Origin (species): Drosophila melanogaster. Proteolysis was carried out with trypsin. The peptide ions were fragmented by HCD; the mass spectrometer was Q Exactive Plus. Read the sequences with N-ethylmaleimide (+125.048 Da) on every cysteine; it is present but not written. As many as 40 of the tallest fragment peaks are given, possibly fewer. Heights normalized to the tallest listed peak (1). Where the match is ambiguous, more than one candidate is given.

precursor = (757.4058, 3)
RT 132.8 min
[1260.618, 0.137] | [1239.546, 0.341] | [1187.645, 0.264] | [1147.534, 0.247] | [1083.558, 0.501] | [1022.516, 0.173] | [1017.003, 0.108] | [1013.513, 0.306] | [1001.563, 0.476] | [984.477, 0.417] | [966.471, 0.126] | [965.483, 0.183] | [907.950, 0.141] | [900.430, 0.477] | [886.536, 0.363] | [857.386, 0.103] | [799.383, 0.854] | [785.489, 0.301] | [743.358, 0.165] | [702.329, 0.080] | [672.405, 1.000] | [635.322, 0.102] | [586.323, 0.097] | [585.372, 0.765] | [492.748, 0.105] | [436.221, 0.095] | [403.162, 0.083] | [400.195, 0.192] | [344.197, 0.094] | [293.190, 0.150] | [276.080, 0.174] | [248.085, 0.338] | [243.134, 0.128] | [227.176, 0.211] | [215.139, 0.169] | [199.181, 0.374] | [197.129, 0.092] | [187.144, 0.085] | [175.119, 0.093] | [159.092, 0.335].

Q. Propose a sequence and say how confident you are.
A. LLNSYHQQVWDTLSPILSR
Confidence in the match: high

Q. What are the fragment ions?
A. 159.092 -> immonium W, 175.119 -> y1+, 187.144 -> int. TL-CO, 197.129 -> int. TL-H2O, 199.181 -> a2+, 215.139 -> int. TL, 227.176 -> b2+, 293.190 -> y5++, 403.162 -> int. WDT, 492.748 -> b8++, 585.372 -> y5+, 635.322 -> b10++, 672.405 -> y6+, 743.358 -> b12++, 785.489 -> y7+, 886.536 -> y8+, 966.471 -> b8-H2O+, 1001.563 -> y9+, 1013.513 -> y17-H2O++, 1022.516 -> y17++, 1083.558 -> b9+, 1187.645 -> y10+

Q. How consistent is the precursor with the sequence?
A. Computed m/z 757.4024, giving +4.4 ppm error.

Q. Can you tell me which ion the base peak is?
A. Assignment for m/z 672.405: y6+, i.e. the last 6 residues (SPILSR), charge 1+.

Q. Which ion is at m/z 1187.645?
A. At m/z 1187.645: y10+, corresponding to the last 10 residues (WDTLSPILSR), charge 1+.